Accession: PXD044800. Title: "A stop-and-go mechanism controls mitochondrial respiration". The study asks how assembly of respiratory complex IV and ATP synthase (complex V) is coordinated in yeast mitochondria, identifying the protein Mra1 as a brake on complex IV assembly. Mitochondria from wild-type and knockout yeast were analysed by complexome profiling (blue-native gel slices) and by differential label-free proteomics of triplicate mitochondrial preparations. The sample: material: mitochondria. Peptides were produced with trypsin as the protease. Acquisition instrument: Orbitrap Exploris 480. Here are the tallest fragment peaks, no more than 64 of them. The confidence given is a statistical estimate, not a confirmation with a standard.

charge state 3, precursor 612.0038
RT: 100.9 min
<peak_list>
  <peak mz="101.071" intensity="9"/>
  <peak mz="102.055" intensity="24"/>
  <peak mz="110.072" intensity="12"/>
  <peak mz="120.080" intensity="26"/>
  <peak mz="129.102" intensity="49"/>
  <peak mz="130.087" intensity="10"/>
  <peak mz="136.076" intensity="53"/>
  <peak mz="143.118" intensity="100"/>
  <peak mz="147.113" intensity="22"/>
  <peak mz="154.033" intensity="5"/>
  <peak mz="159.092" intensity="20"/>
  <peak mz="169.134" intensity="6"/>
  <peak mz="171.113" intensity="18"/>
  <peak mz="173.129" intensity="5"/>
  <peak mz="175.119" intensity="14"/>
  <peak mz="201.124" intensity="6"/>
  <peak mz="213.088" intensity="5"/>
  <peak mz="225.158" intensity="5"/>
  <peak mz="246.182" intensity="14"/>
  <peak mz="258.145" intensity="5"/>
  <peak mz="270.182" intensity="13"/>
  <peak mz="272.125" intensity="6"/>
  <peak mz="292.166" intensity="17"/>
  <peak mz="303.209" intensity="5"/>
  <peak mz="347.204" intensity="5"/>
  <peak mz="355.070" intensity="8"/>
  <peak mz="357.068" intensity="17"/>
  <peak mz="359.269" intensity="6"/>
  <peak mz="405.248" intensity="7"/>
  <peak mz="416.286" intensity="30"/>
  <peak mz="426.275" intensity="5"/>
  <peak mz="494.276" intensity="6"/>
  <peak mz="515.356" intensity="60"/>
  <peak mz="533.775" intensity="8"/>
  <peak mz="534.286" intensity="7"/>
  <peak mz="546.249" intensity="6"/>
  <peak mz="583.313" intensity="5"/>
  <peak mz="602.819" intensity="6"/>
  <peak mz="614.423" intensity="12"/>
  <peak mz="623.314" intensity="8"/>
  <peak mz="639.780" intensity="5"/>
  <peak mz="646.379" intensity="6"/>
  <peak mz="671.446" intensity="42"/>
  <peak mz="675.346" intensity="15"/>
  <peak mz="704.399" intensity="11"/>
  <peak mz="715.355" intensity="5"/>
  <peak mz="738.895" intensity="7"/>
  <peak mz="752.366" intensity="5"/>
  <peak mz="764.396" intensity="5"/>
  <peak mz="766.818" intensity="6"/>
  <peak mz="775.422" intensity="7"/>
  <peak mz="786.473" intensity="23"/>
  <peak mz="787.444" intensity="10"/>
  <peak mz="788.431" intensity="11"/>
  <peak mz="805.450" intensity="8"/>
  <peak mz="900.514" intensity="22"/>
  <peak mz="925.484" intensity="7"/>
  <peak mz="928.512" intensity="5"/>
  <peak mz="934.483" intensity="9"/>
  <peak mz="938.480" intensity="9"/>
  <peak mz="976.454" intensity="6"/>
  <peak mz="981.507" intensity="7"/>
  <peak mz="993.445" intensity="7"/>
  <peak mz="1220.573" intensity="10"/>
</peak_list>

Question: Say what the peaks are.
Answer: y1 = 147.11 | y2 = 246.18 | y3 = 359.27 | y4 = 416.29 | y5 = 515.36 | y6 = 614.42 | y7 = 671.45 | y8 = 786.47 | y9 = 900.51 | b2 = 171.11 | b6 = 704.40 | b7 = 805.45 | b8 = 934.48 | b11 = 1220.57 | y1-H2O = 129.10 | y1-NH3 = 130.09 | b7-H2O = 787.44 | a2 = 143.12 | VGL internal = 270.18 | DGV internal = 272.13 | YK internal = 292.17 | IYK internal = 405.25 | E immonium = 102.06 | Y immonium = 136.08

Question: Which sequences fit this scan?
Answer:
1. GIYKLETENDGVVGLVK (99%)

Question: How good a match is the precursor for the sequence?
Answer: m/z calculated: 612.0034. Resulting error: +0.6 ppm.